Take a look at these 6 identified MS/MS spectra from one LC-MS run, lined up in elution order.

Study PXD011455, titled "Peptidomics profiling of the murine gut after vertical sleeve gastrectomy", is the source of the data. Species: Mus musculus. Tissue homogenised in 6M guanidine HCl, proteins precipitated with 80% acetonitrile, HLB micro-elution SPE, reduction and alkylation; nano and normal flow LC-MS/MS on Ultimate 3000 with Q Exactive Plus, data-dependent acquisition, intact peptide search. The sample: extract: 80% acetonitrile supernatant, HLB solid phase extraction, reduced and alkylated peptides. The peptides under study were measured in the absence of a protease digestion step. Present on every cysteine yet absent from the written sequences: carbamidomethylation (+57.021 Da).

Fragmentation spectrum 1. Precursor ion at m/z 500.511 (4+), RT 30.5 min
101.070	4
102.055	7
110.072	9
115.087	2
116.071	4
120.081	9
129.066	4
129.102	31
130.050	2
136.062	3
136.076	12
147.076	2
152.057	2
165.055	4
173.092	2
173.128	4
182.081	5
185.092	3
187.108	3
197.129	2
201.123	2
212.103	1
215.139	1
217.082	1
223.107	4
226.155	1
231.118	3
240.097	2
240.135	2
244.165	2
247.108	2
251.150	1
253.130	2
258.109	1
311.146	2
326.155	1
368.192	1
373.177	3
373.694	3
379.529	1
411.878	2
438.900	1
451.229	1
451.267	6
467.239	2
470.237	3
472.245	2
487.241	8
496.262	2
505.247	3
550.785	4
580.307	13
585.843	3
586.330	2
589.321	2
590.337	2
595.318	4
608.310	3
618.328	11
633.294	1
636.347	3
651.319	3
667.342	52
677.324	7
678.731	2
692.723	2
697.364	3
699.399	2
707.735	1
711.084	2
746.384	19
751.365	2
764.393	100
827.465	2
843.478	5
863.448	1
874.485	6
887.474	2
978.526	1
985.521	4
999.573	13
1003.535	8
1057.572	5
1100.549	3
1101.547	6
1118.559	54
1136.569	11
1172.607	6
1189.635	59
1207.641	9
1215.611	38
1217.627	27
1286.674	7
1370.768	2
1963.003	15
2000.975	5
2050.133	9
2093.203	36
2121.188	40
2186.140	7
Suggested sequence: EQKHIQKEDVPSERYL
P(correct): 99%
Mods: none; Monoisotopic mass: 1998.0171 Da; Explained intensity: 33%
Fragment matches:
ion	m/z
Imm-Q	101.070
a1	102.055
Imm-H	110.072
Imm-Y	136.076
b3-17^2	185.092
internal-VP	197.129
internal-SE	217.082
b2-18	240.097
internal-HI	251.150
b4-18^2	253.130
b2	258.109
b3-18	368.192
b9^3	379.529
y3	451.267
internal-PSER	470.237
precursor-17^4	496.262
b4-18	505.247
y4	580.307
b10^2	618.328
b5	636.347
y5	667.342
b6-18	746.384
b7-18	874.485
b8-18	1003.535
b9-18	1118.559
b9	1136.569
b10-18	1217.627

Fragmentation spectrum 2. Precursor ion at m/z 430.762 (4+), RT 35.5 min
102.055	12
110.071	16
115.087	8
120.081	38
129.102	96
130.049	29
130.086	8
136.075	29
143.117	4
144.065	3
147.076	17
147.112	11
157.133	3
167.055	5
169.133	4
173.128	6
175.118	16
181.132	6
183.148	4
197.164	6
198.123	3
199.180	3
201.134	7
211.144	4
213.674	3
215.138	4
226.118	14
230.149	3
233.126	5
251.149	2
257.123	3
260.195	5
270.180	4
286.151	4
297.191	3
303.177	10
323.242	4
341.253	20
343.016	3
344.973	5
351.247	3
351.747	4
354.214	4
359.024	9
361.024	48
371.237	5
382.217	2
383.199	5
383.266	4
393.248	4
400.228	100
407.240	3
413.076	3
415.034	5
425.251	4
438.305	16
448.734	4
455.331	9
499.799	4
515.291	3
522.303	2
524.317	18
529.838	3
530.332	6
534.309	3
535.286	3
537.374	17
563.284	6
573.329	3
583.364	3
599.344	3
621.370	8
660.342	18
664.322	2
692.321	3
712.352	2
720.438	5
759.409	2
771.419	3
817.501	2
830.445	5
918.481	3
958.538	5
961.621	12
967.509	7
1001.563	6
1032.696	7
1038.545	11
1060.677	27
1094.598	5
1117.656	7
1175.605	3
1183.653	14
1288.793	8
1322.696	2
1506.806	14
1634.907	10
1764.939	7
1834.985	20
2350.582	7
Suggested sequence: KVLPVPQKAVPYPQR
P(correct): 99%
Mods: none; Monoisotopic mass: 1719.0196 Da; Explained intensity: 37%
Fragment matches:
ion	m/z
Imm-Y	136.075
y1	175.118
b2-17	211.144
y2-17	286.151
y2	303.177
b3-18	323.242
b3	341.253
internal-PQK	354.214
y3-18	382.217
y3-17	383.199
y3	400.228
internal-PQKA	425.251
b4	438.305
internal-PQKAV	524.317
y9-17^2	535.286
b5	537.374
y4	563.284
internal-PVPQKA	621.370
y5	660.342
y6	759.409
y7	830.445
y8	958.538
b9	961.621
b10	1060.677
y10	1183.653

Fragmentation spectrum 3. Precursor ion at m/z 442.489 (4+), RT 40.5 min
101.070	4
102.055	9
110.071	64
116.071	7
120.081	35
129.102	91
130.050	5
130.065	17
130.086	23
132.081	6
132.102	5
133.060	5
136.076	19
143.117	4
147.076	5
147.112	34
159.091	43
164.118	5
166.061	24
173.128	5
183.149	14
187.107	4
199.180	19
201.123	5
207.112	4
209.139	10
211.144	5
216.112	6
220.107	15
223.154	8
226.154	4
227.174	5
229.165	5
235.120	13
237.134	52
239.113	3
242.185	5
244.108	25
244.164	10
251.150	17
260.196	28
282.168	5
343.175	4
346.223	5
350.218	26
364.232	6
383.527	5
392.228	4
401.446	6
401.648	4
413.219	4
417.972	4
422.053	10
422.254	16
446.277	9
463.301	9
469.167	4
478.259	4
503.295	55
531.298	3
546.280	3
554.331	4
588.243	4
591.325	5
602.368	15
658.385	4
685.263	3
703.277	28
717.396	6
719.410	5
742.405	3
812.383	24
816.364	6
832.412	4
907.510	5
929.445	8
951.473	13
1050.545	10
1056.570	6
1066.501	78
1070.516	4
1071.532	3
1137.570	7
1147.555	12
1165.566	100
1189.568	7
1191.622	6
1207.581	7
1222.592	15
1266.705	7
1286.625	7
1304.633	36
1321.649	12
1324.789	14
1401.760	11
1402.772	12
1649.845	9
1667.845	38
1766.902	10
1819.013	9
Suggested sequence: VHLLPHTHDDVGWLK
P(correct): 99%
Mods: none; Monoisotopic mass: 1765.9264 Da; Explained intensity: 63%
Fragment matches:
ion	m/z
Imm-H	110.071
y1-18	129.102
y1-17	130.086
y1	147.112
Imm-W	159.091
internal-LP-28	183.149
internal-LL-28	199.180
a2	209.139
internal-LP	211.144
internal-GW-28	216.112
internal-HL-28	223.154
internal-LL	227.174
internal-PH	235.120
b2	237.134
internal-HT	239.113
y2-18	242.185
internal-GW	244.108
internal-HL	251.150
y2	260.196
internal-VGW	343.175
b3	350.218
internal-HLL	364.232
y3	446.277
b4	463.301
internal-THDD	469.167
y4	503.295
y5	602.368
internal-PHTHDD	703.277
y6	717.396
y7	832.412
y8-18	951.473
b9	1050.545
y9	1070.516
a10	1137.570
b10-18	1147.555
b10	1165.566
y10-18	1189.568
y10	1207.581
y11-18	1286.625
y11	1304.633
b12	1321.649
y14-18	1649.845
y14	1667.845

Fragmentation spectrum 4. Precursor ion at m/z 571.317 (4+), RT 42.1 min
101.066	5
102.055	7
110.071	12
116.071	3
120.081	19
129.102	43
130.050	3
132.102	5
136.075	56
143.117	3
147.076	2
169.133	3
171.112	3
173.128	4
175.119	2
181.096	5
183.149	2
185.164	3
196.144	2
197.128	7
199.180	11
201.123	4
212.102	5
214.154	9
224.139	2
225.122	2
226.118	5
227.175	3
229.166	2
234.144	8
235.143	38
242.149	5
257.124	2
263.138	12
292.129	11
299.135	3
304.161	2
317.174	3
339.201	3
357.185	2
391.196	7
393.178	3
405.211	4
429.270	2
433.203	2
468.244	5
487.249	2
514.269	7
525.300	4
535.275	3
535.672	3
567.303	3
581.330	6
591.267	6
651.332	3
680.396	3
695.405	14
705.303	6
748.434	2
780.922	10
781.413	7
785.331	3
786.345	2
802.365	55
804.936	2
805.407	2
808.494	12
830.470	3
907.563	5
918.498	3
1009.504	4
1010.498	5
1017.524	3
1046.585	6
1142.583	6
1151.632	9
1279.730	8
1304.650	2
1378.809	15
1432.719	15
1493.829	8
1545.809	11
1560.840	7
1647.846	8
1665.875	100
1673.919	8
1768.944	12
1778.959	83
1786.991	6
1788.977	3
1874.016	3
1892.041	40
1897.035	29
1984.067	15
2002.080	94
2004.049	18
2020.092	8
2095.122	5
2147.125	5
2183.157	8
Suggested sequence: VYQLIGDDVKVERIEYKKS
P(correct): 99%
Mods: none; Monoisotopic mass: 2281.2318 Da; Explained intensity: 53%
Fragment matches:
ion	m/z
Imm-E	102.055
Imm-Y	136.075
internal-IG-28	143.117
internal-IG	171.112
internal-LI-28	199.180
internal-QL-28	214.154
internal-LI	227.175
y2	234.144
a2	235.143
internal-QL	242.149
b2	263.138
internal-YQ	292.129
b3	391.196
internal-YQL	405.211
b4-17	487.249
y4	525.300
y13^2	804.936
y9	1151.632
y10	1279.730
y11	1378.809
y12	1493.829
y14	1665.875
y15	1778.959
y16-18	1874.016
y16	1892.041
y17-18	2002.080
y17	2020.092
y18	2183.157

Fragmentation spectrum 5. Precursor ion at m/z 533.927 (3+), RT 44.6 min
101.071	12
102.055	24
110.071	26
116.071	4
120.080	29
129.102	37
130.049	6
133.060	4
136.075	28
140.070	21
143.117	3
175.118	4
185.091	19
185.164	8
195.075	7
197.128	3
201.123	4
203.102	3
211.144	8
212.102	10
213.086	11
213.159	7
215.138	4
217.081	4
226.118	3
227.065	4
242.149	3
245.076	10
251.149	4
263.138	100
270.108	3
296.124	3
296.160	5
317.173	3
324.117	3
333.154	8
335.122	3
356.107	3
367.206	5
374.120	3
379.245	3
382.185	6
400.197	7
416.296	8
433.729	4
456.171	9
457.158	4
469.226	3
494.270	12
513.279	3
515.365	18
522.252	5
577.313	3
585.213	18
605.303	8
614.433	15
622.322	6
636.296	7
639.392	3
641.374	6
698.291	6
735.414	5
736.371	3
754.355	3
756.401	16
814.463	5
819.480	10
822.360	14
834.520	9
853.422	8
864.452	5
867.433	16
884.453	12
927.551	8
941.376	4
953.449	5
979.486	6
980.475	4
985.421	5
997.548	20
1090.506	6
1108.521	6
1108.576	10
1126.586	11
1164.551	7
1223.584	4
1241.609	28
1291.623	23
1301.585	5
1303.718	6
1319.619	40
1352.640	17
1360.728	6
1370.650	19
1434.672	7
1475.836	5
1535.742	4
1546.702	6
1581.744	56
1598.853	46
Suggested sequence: QTEDELQDKIHPF
P(correct): 99%
Mods: none; Monoisotopic mass: 1598.7577 Da; Explained intensity: 49%
Fragment matches:
ion	m/z
a1	101.071
Imm-E	102.055
Imm-H	110.071
Imm-F	120.080
b2-18	212.102
b2-17	213.086
internal-ED-28	217.081
internal-ED-18	227.065
internal-LQ	242.149
internal-ED	245.076
internal-IH	251.149
y2	263.138
internal-EDE-18	356.107
internal-EDE	374.120
internal-KIH	379.245
y3-18	382.185
y3	400.197
y7-18^2	433.729
b4-18	456.171
b4-17	457.158
internal-DKIH	494.270
y4	513.279
b5-18	585.213
y5	641.374
b6-18	698.291
y6	756.401
y7-17	867.433
y7	884.453
b8-18	941.376
y8	997.548
y9-18	1108.576
y9	1126.586
y10	1241.609
b11-18	1319.619
y11-18	1352.640
y11	1370.650
b12	1434.672

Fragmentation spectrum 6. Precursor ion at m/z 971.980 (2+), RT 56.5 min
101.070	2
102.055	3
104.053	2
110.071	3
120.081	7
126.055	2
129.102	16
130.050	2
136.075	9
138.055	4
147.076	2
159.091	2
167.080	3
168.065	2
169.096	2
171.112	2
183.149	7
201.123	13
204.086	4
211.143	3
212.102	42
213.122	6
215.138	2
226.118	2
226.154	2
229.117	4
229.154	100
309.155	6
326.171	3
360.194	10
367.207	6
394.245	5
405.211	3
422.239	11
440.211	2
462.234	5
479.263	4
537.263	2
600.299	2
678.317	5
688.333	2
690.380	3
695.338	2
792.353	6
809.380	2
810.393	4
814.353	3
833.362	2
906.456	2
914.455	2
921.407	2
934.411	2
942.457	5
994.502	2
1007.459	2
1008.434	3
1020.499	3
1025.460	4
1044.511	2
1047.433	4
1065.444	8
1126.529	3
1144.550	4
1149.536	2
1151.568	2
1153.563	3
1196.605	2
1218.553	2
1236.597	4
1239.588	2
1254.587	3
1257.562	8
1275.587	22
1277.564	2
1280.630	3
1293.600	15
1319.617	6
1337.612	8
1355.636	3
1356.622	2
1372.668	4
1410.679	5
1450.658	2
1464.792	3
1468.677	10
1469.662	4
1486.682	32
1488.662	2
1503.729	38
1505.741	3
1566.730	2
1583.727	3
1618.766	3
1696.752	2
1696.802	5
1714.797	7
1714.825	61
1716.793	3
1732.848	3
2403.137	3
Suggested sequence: DIPNPIGSENSEKTTMPL
P(correct): 99%
Mods: none; Monoisotopic mass: 1941.9354 Da; Explained intensity: 61%
Fragment matches:
ion	m/z
Imm-E	102.055
Imm-M	104.053
internal-IG	171.112
a2	201.123
y2-18	211.143
internal-PN	212.102
b2	229.117
y2	229.154
internal-PNP	309.155
b3	326.171
y3	360.194
internal-IPNP	422.239
b4	440.211
internal-KTTM	462.234
b5	537.263
y6	690.380
y13-17^2	695.338
y15^2	809.380
y8	906.456
y17^2	914.455
y9	1020.499
y10	1149.536
y11-18	1218.553
y12-18	1275.587
y12	1293.600
y14-17	1486.682
y14	1503.729
b15-17	1566.730
b15	1583.727
b16	1714.797
y16	1714.825